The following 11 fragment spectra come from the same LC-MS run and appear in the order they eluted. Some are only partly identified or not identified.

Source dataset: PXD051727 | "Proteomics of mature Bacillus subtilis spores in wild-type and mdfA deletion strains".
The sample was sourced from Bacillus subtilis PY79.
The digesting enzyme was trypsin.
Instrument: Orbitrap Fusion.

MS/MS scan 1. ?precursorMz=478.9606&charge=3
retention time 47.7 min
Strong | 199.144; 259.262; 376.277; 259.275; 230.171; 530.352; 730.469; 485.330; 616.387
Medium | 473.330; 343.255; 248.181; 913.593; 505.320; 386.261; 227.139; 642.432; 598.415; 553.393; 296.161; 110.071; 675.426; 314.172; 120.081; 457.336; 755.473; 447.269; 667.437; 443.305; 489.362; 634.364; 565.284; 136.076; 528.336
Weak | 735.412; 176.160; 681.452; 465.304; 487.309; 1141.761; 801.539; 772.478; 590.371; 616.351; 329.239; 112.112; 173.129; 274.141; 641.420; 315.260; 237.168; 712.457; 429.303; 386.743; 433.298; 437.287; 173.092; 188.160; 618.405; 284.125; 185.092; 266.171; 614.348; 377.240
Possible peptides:
1) (tmt)-VGVLTTEEK(tmt) with an M+1 precursor, 0.99
Species: Bacillus subtilis; Precursor neutral mass: 1433.860 Da (M+1 peak)
Identified fragments: cleaved tag (230.171); b1 (329.239); y1 (376.277); b2 (386.261); a3 (457.336); b3 (485.330); y2-H2O (487.309); y2 (505.320); b4 (598.415); y3-H2O (616.351); y3 (634.364); b5-H2O (681.452); y4 (735.412)

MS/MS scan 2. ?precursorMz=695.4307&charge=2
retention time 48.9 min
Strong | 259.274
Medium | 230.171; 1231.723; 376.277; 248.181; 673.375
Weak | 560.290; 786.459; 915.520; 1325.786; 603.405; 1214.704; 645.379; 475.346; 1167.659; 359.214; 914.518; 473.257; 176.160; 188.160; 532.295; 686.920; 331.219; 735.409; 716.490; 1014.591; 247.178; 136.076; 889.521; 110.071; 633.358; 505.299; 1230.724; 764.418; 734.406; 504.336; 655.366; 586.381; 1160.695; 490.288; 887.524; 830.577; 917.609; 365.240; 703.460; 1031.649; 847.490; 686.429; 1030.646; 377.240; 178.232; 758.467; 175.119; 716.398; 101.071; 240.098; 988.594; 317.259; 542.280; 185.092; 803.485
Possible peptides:
1) (tmt)-ENSLIQVK(tmt) with an M+1 precursor, 0.99
Species: Bacillus subtilis; Precursor neutral mass: 1388.847 Da (M+1 peak)
Identified fragments: Q immonium (101.071); cleaved tag (230.171); a1 (331.219); b1 (359.214); y1 (376.277); b2 (473.257); y2 (475.346); a3 (532.295); b3-H2O (542.280); b3 (560.290); y3-NH3 (586.381); y3 (603.405); a4 (645.379); b4-H2O (655.366); b4 (673.375); y4 (716.490); a5 (758.467); b5 (786.459); b6 (914.518); b6 iso1 (915.520); y7 (1030.646); y7 iso1 (1031.649)

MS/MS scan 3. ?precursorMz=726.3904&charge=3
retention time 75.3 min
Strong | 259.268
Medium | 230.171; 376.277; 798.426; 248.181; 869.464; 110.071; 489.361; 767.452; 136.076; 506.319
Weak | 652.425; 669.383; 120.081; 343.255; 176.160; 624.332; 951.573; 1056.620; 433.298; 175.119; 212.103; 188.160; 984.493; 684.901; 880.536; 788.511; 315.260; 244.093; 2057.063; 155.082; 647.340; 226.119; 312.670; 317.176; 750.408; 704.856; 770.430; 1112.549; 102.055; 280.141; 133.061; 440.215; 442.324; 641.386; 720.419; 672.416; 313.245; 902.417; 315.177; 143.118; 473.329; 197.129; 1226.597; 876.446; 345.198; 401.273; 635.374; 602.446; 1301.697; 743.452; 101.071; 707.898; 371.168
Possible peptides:
1) (tmt)-LYYEAN(deam)QNAIDYIK(tmt), 0.95
Mass error: +1.6 ppm; Species: Bacillus subtilis; Precursor neutral mass: 2176.149 Da
Identified fragments: Q immonium (101.071); E immonium (102.055); Y immonium (136.076); cleaved tag (230.171); a1 (315.260); b1 (343.255); y1 (376.277); y2 (489.361); b2 (506.319); a3 (641.386); y3 (652.425); b3 (669.383); y4 (767.452); a4 (770.430); b4 (798.426); b5 (869.464); y5 (880.536); y6 (951.573); b6 (984.493); b7 (1112.549); b8 (1226.597)

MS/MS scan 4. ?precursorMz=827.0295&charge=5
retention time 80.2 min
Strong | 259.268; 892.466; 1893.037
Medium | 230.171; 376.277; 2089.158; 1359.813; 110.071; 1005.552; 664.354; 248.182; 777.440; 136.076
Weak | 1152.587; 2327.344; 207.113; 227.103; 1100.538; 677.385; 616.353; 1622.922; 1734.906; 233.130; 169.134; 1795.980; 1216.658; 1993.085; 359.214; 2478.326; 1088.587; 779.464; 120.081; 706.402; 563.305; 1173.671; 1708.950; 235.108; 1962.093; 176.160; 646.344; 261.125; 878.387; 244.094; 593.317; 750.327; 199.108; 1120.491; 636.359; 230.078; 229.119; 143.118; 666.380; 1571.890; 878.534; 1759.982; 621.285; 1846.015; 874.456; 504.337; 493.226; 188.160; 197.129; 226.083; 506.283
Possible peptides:
1) (tmt)-EFGTLDIM(ox)INNAGLEN(deam)PVPSHEMPLK(tmt)DWEK(tmt) with an M+2 precursor, 0.45
2) (tmt)-EFGTLDIM(ox)INN(deam)AGLENPVPSHEMPLK(tmt)DWEK(tmt) with an M+2 precursor, 0.15
3) (tmt)-EFGTLDIM(ox)IN(deam)NAGLENPVPSHEMPLK(tmt)DWEK(tmt) with an M+2 precursor, 0.15
4) (tmt)-EFGTLDIM(ox)INNAGLENPVPSHEMPLK(tmt)DWEK(tmt) with an M+3 precursor, 0.15
Precursor neutral mass: 4130.111 Da (M+2 peak)
Identified fragments under the best match: H immonium (110.071); F immonium (120.081); cleaved tag (230.171); b1 (359.214); y1 (376.277); b2 (506.283); b3 (563.305); a4 (636.359); b4-H2O (646.344); b4 (664.354); b5 (777.440); b6-H2O (874.456); b6 (892.466); b7 (1005.552); b8-CH4SO (1088.587); b8 (1152.587); b14 (1734.906)

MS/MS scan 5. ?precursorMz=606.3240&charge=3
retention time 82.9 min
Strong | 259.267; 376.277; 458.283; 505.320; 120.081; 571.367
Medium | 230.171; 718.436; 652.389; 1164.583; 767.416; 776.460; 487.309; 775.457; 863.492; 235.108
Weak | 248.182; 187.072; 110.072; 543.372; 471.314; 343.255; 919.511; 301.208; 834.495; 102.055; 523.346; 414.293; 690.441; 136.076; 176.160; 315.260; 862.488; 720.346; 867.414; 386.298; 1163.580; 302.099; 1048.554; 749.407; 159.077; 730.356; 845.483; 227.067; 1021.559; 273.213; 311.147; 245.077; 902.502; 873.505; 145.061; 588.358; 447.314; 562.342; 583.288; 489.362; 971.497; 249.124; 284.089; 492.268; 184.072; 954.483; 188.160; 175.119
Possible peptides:
1) (tmt)-LDIFGSGEDFEK(tmt) with an M+2 precursor, 0.99
Species: Bacillus subtilis; Precursor neutral mass: 1815.950 Da (M+2 peak)
Identified fragments: E immonium (102.055); F immonium (120.081); internal-GS (145.061); internal-GE-CO (159.077); internal-GE (187.072); internal-ED-H2O (227.067); cleaved tag (230.171); internal-ED (245.077); internal-GED-H2O (284.089); internal-GED (302.099); a1 (315.260); b1 (343.255); y1 (376.277); b2 (458.283); y2-H2O (487.309); y2 (505.320); a3 (543.372); b3 (571.367); y3 (652.389); a4 (690.441); b4 (718.436); y4-H2O (749.407); y4 (767.416); b5 (775.457); b5 iso1 (776.460); a6 (834.495); b6 (862.488); b6 iso1 (863.492); b7 (919.511); b8 (1048.554); b9 (1163.580); b9 iso1 (1164.583)

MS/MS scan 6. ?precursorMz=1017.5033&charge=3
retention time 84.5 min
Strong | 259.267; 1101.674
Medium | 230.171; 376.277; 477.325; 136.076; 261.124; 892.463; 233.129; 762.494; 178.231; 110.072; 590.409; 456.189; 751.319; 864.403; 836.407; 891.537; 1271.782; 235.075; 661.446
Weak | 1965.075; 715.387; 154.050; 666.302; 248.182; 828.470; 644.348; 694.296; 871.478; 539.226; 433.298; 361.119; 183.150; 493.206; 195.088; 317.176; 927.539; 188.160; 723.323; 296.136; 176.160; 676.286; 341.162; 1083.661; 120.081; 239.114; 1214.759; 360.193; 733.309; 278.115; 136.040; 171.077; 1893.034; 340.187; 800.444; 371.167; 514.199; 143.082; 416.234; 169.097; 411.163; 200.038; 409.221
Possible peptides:
1) SM(ox)SGYNAPYVPGWDTHGLPIETALTK(tmt), 0.90
Mass error: -5.8 ppm; Species: Bacillus subtilis; Precursor neutral mass: 3049.488 Da
Identified fragments: H immonium (110.072); Y immonium (136.076); b2-CH4SO (171.077); cleaved tag (230.171); b2 (235.075); internal-THG (296.136); internal-PIE (340.187); internal-PGW (341.162); internal-PYV (360.193); b4-H2O (361.119); y1 (376.277); internal-THGL (409.221); internal-DTHG (411.163); internal-PGWD (456.189); y2 (477.325); y3 (590.409); y4 (661.446); internal-PGWDTH (694.296); y5 (762.494); y6 (891.537); y8-H2O (1083.661); y8 (1101.674); y9 (1214.759); y10 (1271.782); y16 (1965.075)

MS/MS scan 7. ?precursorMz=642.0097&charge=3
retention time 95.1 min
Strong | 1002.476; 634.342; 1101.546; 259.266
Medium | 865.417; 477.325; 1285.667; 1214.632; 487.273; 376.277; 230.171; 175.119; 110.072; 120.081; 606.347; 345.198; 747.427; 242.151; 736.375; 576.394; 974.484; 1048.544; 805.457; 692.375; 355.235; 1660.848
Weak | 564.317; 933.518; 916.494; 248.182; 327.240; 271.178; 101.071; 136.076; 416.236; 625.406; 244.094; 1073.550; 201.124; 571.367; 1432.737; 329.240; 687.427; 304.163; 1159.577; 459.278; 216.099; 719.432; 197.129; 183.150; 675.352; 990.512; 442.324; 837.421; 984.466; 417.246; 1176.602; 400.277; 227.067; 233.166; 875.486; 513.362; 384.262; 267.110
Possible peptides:
1) (tmt)-N(deam)AAFIQDQLQFLER with an M+1 precursor, 0.90
Species: Bacillus subtilis; Precursor neutral mass: 1923.007 Da (M+1 peak)
Identified fragments: Q immonium (101.071); F immonium (120.081); y1 (175.119); cleaved tag (230.171); y2 (304.163); b1 (345.198); b2 (416.236); y3 (417.246); a3 (459.278); b3 (487.273); y4 (564.317); a4 (606.347); b4 (634.342); y5-NH3 (675.352); y5 (692.375); a5 (719.432); b5 (747.427); y6 (805.457); b6 (875.486); y7-NH3 (916.494); y7 (933.518); b7 (990.512); y8 (1048.544); b8-NH3 (1101.546); y9-NH3 (1159.577); y9 (1176.602); b9-NH3 (1214.632)

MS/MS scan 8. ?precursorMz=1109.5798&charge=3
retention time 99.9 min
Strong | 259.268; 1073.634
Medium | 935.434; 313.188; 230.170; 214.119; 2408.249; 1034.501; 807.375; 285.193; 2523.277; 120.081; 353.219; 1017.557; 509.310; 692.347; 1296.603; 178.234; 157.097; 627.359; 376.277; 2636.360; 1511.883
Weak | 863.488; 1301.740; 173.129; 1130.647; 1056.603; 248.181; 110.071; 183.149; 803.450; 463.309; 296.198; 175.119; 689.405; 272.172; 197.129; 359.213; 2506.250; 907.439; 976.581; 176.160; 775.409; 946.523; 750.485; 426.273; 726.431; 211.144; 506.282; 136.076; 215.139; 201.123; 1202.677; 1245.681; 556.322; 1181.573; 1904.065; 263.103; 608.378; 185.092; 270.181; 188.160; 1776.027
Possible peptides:
1) (tmt)-EFGEDQVFDFSLGNPIVEPPEAFK(tmt)R with an M+1 precursor, 0.98
Species: Bacillus subtilis; Precursor neutral mass: 3325.718 Da (M+1 peak)
Identified fragments: F immonium (120.081); y1 (175.119); cleaved tag (230.170); b1 (359.213); b2 (506.282); b4 (692.347); y4 (750.485); b5 (807.375); a6 (907.439); b6 (935.434); y6 (976.581); b7 (1034.501); y7-NH3 (1056.603); y7 (1073.634); b8 (1181.573); y8 (1202.677); b9 (1296.603); y9 (1301.740); y11 (1511.883)

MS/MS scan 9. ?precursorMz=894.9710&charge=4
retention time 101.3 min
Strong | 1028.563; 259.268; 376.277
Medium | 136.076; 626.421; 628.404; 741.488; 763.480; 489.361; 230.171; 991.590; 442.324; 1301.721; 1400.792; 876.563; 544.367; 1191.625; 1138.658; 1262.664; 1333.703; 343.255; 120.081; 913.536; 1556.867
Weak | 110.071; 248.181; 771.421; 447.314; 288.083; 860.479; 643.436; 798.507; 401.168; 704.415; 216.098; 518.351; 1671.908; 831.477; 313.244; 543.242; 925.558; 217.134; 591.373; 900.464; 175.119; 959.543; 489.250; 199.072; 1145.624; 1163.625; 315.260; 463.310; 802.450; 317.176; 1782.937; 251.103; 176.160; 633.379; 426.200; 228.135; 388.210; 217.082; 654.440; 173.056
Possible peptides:
1) (tmt)-LVWLGDDYAALNTNEDGVVYFN(deam)IHHIK(tmt) with an M+1 precursor, 0.80
2) none of these, 0.20
Precursor neutral mass: 3575.855 Da (M+1 peak)
Identified fragments: H immonium (110.071); F immonium (120.081); Y immonium (136.076); internal-GD (173.056); internal-NT (216.098); internal-LN (228.135); cleaved tag (230.171); internal-GDD (288.083); a1 (315.260); b1 (343.255); y1 (376.277); internal-IHH (388.210); internal-LGDD (401.168); b2 (442.324); y2 (489.361); y3 (626.421); b3 (628.404); b4 (741.488); y4 (763.480); b5 (798.507); y5 (876.563); b6 (913.536); y6 (991.590); b7 (1028.563); y7 (1138.658); a8 (1163.625); b8 (1191.625); b9 (1262.664); y8 (1301.721); b10 (1333.703); y9 (1400.792); y12 (1671.908); y13-H2O (1782.937)

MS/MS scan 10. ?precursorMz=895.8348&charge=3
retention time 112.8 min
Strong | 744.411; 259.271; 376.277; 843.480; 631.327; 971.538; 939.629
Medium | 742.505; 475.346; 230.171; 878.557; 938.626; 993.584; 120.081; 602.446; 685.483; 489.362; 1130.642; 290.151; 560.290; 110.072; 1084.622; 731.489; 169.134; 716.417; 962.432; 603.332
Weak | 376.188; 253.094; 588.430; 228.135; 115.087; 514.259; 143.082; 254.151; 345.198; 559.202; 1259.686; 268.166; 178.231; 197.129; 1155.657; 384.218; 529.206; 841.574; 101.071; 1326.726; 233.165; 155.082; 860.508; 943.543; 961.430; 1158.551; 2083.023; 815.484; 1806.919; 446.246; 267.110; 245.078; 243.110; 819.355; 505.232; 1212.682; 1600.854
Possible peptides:
1) (tmt)-DTNALVQIAGNVEHDFELLK(tmt) with an M+1 precursor, 0.90
Species: Bacillus subtilis; Precursor neutral mass: 2684.483 Da (M+1 peak)
Identified fragments: Q immonium (101.071); H immonium (110.072); F immonium (120.081); internal-VQ (228.135); cleaved tag (230.171); internal-AGN (243.110); internal-HD (253.094); internal-EH (267.110); b1 (345.198); y1 (376.277); b2 (446.246); y2 (489.362); internal-DFEL (505.232); internal-EHDF (529.206); b3 (560.290); y3 (602.446); a4 (603.332); b4 (631.327); a5 (716.417); y4 (731.489); b5 (744.411); a6 (815.484); b6 (843.480); y5 (878.557); a7 (943.543); b7 (971.538); y6 (993.584); b8 (1084.622); y7 (1130.642); b9 (1155.657); b10 (1212.682); y8 (1259.686); b11 (1326.726); y12 (1600.854); b15 (1806.919); b17 (2083.023)

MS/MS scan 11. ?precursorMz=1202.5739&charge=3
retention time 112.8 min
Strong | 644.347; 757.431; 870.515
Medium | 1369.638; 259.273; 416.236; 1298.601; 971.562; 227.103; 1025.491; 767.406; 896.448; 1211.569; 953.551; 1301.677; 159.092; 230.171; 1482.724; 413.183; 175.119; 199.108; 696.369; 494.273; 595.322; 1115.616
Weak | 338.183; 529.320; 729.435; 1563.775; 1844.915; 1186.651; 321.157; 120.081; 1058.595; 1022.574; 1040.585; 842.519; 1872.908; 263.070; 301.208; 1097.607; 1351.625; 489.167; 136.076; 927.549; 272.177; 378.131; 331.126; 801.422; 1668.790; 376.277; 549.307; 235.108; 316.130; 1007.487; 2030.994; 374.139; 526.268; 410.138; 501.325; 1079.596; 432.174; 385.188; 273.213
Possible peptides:
1) (tmt)-ADIDLLTSGADFDM(ox)PEWLASWEEATTGVYR with an M+1 precursor, 0.95
Species: Bacillus subtilis; Precursor neutral mass: 3604.700 Da (M+1 peak)
Identified fragments: F immonium (120.081); Y immonium (136.076); W immonium (159.092); y1 (175.119); internal-PE-CO (199.108); internal-PE (227.103); cleaved tag (230.171); internal-DM(ox) (263.070); a1 (273.213); b1 (301.208); internal-EW (316.130); y2-NH3 (321.157); internal-SGAD (331.126); y2 (338.183); internal-M(ox)PE (374.139); internal-DFD (378.131); internal-FDM(ox) (410.138); internal-PEW (413.183); b2 (416.236); internal-DM(ox)PE (489.167); y4 (494.273); a3 (501.325); internal-PEWL (526.268); b3 (529.320); y5 (595.322); b4 (644.347); y6 (696.369); a5 (729.435); b5 (757.431); y7 (767.406); a6 (842.519); b6 (870.515); y8 (896.448); b7-H2O (953.551); b7 (971.562); y9-H2O (1007.487); y9 (1025.491); b8-H2O (1040.585); b8 (1058.595); b9-H2O (1097.607); b9 (1115.616); b10 (1186.651); y10 (1211.569); y11 (1298.601); b11 (1301.677); y12-H2O (1351.625); y12 (1369.638); y13 (1482.724); b13 (1563.775); y14 (1668.790); b16-CH4SO (1872.908)